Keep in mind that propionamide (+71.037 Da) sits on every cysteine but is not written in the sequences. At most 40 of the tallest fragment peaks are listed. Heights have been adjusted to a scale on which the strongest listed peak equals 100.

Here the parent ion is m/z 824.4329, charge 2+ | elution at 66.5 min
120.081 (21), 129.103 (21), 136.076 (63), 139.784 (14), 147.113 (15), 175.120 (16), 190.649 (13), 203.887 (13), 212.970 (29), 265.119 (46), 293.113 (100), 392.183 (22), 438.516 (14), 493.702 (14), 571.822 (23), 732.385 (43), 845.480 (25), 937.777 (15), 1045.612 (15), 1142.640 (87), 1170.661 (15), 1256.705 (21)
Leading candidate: YEVNPSLISQLEQK
Conf.: high
Also possible: none
Intensity explained: 72%; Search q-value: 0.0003; Observed mass: 1646.851 Da; Stretches of unproven order: Y1-E2, P5-L7, S9-Q13
Marked peaks: 129.103 [y1-H2O] | 136.076 [Imm-Y] | 147.113 [y1] | 265.119 [a2] | 293.113 [b2] | 392.183 [b3] | 571.822 [y10++] | 732.385 [y6] | 845.480 [y7] | 1142.640 [y10] | 1256.705 [y11]

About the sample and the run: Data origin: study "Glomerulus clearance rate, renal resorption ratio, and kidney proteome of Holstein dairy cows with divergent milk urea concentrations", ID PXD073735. The material is from Bos taurus. Recorded for this sample: strain: German Holstein; material: kidney cortex and medulla; medium: total mixed ration, 15% crude protein. Proteins were digested with trypsin. Instrument of acquisition: Q Exactive HF.